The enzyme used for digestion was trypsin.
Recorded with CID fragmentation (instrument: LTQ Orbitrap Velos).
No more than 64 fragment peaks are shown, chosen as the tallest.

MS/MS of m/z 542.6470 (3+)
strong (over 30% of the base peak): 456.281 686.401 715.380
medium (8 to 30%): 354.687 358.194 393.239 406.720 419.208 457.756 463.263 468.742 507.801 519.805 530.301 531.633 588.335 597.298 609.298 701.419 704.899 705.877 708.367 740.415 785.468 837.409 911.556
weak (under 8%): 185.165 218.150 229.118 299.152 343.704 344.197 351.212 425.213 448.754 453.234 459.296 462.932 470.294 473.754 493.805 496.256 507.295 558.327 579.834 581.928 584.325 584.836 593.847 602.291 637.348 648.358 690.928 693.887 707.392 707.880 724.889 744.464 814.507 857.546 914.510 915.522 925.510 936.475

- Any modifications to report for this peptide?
  No reportable modification.

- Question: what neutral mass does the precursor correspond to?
  The m/z less the proton mass (1.00728), all multiplied by 3, is 1624.919 Da.

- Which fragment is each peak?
  y2+ 218.150, int(DL) 229.118, y6++ 351.212, b6++ 358.194, b7++ 406.720, y8++ 456.281, y4+ 459.296, b8++ 463.263, int(KDLL) 470.294, b9++ 519.805, b10++ 584.325, y5+ 588.335, b5+ 602.291, b11++ 648.358, y12++ 690.928, y6+ 701.419, b12++ 704.899, b6+ 715.380, b13++ 740.415, y7+ 814.507, y8+ 911.556, b8+ 925.510

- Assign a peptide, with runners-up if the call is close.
  #1 NMKDLLPILEQIAK [confident, 99%]

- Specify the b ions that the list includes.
  b5, b6, b7, b8, b9, b10, b11, b12 and b13.